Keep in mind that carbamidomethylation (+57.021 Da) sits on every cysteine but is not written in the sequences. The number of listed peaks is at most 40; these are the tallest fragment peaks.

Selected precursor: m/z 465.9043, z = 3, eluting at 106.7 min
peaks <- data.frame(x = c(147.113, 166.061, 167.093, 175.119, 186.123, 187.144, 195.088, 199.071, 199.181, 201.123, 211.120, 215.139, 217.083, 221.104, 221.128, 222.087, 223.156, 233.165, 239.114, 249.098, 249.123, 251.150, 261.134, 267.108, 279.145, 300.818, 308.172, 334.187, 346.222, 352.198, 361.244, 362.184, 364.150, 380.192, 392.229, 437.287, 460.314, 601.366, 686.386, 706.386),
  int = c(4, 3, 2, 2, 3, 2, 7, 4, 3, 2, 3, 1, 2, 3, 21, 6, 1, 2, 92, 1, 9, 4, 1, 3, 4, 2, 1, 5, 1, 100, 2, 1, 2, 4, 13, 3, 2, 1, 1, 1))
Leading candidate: EHLYFDMVTIK - 99%
Share of listed intensity explained: 68%
Bonds covered: 6 of 10
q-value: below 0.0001
Protein: Nodal modulator 1 (Nomo1, D3ZSA9)
Measured neutral mass: 1394.691 Da
Order taken from the database: E1-H2, Y4-F5, D6-M7, T9-I10
Marked peaks:
147.11: y1+ +K
361.24: y3+ +TI
460.31: y4+ +V
706.39: y6+ +DM
267.11: b2+ +EH
380.19: b3+ +L
249.10: b2-H2O+
362.18: b3-H2O+
239.11: a2+
352.20: a3+
187.14: internal TI-CO
201.12: internal VT
215.14: internal TI
223.16: internal HL-CO
251.15: internal HL

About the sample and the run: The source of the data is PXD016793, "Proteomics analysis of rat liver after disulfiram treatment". The sample under study is from Rattus norvegicus. Recorded for this sample: strain: Sprague-Dawley; material: liver; treatment: none (standard diet alone); dose: 0 mg/kg body weight; medium: standard diet; time: 12 weeks. The enzyme used for digestion was trypsin. Spectra were recorded on Q Exactive using HCD fragmentation.